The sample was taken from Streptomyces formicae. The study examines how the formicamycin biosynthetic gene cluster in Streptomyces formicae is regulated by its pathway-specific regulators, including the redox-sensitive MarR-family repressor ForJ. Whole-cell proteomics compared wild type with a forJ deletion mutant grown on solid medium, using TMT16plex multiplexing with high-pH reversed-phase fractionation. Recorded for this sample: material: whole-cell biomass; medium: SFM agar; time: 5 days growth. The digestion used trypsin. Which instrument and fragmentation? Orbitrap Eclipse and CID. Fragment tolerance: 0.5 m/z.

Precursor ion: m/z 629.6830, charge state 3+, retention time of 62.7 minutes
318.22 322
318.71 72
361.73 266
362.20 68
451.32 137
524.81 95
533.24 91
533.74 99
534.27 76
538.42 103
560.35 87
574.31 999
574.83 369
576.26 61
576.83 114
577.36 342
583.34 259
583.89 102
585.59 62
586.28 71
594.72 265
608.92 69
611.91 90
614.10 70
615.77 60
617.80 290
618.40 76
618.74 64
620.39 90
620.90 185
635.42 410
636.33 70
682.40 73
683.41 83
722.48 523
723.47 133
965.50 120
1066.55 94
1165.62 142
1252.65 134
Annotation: 318.22 y3²⁺ | 361.73 y4²⁺ | 451.32 y1 | 524.81 b7-H2O²⁺ | 533.24 b2 | 533.74 b7²⁺ | 538.42 y2 | 574.31 b8-H2O²⁺ | 583.34 b8²⁺ | 617.80 b9-H2O²⁺ | 620.39 y9-H2O²⁺ | 635.42 y3 | 636.33 y3 13C | 722.48 y4 | 723.47 y4 13C | 965.50 b6 | 1066.55 b7 | 1165.62 b8 | 1252.65 b9
Candidate sequences:
- [+304.2071]-DIPDGYTVSPSK[+304.2071] (0.99)
Mods: a TMTpro tag on the N-terminus and a TMTpro tag on K12
Theoretical neutral mass: 1886.0282 Da
Precursor mass error: -0.6 ppm
Explained intensity: 64%
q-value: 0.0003
Measured neutral mass: 1886.027 Da